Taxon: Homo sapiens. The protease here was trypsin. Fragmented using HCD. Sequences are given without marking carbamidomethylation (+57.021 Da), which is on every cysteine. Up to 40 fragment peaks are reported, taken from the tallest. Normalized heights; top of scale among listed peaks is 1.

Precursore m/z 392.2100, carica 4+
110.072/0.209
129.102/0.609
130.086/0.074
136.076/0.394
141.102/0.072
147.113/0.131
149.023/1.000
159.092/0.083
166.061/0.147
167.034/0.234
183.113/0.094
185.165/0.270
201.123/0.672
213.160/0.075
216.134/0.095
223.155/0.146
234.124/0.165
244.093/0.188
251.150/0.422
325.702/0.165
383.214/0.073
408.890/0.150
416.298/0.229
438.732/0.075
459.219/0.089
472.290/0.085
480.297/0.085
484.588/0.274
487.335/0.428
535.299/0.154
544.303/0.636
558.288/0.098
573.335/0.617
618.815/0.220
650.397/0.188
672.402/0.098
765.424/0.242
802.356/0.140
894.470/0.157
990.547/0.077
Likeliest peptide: ISKDQ(deam)VEDYALRK
P(correct): 60%
Other contenders: ISKDQVEDYALRK isolated at M+1, probability 35%
Annotated peaks for the leading candidate:
110.072/0.209 "none"
129.102/0.609 "y1-H2O"
130.086/0.074 "y1-NH3"
136.076/0.394 "imm(Y)"
141.102/0.072 "none"
147.113/0.131 "y1"
149.023/1.000 "none"
159.092/0.083 "none"
166.061/0.147 "none"
167.034/0.234 "none"
183.113/0.094 "b2-H2O"
185.165/0.270 "none"
201.123/0.672 "b2"
213.160/0.075 "none"
216.134/0.095 "none"
223.155/0.146 "none"
234.124/0.165 "none"
244.093/0.188 "none"
251.150/0.422 "none"
325.702/0.165 "y5++"
383.214/0.073 "y6++"
408.890/0.150 "none"
416.298/0.229 "y3"
438.732/0.075 "y7-H2O++"
459.219/0.089 "none"
472.290/0.085 "none"
480.297/0.085 "none"
484.588/0.274 "none"
487.335/0.428 "y4"
535.299/0.154 "none"
544.303/0.636 "none"
558.288/0.098 "none"
573.335/0.617 "none"
618.815/0.220 "none"
650.397/0.188 "y5"
672.402/0.098 "none"
765.424/0.242 "y6"
802.356/0.140 "none"
894.470/0.157 "y7"
990.547/0.077 "none"